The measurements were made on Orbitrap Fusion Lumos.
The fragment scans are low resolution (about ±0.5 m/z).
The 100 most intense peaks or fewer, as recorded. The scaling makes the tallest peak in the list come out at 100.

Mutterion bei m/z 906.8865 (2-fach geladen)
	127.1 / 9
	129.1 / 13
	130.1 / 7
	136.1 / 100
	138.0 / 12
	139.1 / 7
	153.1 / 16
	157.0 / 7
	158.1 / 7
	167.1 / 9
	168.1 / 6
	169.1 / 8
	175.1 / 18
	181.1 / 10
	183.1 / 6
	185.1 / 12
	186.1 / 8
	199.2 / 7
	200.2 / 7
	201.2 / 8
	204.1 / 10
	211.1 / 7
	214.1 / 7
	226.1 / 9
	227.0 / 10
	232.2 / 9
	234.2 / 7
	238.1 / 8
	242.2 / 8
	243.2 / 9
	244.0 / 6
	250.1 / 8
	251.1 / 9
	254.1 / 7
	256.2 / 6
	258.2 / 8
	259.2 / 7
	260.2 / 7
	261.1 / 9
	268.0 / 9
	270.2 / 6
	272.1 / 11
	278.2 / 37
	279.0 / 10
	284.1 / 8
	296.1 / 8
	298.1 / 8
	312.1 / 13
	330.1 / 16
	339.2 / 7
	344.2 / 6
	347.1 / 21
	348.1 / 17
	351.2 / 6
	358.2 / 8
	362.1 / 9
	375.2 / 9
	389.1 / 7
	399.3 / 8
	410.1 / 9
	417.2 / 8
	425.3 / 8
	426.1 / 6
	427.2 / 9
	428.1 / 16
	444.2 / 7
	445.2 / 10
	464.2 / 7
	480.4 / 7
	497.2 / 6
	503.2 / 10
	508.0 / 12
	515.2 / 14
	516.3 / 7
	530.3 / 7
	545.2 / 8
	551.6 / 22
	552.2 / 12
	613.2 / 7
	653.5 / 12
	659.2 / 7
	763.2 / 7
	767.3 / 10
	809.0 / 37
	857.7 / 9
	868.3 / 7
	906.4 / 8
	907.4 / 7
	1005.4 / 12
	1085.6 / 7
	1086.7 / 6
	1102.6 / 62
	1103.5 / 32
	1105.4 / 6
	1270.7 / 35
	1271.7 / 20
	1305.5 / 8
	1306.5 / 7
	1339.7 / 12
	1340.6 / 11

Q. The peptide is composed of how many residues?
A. Length: 15 residues.

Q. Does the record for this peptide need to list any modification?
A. Yes, record phosphorylation on T1 and phosphorylation on S4.

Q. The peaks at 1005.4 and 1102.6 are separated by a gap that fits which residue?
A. The peaks are 97.2 apart, matching proline (P) with residue mass 97.1.

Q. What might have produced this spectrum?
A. T[Phospho]PPS[Phospho]PAPPSFEEQLR, 99%

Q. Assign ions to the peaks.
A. 175.1 = y1, 545.2 = y4, 1005.4 = y8, 503.2 = y8^2, 1102.6 = y9, 1270.7 = y11, 157.0 = y1-H2O, 158.1 = y1-NH3, 270.2 = y2-H2O, 399.3 = y3-NH3, 1085.6 = y9-NH3, 1339.7 = y12-H3PO4, 181.1 = b2-H3PO4, 261.1 = b2-H2O, 278.2 = b3-H3PO4, 358.2 = b3-H2O, 445.2 = b4-H3PO4, 613.2 = b6-H3PO4, 251.1 = a2, 515.2 = a4, 1103.5 = y9 M+1, 1271.7 = y11 M+1, 1340.6 = y12-H3PO4 M+1

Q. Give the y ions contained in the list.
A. y1, y4, y8, y9 and y11.

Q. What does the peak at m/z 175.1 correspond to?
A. The ion y1 gives the peak at m/z 175.1; it corresponds to the last residue (R), charge 1+.

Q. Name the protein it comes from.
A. Ankyrin repeat domain-containing protein 13D (Ankrd13d, Q6PD24), residues 556 to 570.